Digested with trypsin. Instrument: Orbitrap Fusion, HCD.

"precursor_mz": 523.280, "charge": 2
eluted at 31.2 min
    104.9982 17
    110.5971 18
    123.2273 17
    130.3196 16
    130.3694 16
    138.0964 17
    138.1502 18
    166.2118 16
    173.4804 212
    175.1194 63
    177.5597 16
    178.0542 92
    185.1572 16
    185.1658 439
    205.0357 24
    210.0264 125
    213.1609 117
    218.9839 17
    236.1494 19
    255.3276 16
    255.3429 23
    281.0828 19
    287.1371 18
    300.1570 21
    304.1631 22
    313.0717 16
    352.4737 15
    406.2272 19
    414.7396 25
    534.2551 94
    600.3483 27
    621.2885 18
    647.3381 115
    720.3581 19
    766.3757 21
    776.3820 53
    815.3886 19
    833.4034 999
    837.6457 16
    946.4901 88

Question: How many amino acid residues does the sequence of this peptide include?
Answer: 9 amino acid residues.

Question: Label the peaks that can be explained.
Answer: 175.1194 (y1); 185.1658 (a2); 213.1609 (b2); 287.1371 (y2-NH3); 300.1570 (int. IGE); 304.1631 (y2); 534.2551 (y4); 647.3381 (y5); 776.3820 (y6); 815.3886 (y7-H2O); 833.4034 (y7); 946.4901 (y8)

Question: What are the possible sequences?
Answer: VIGEITEER
Certainty: 0.99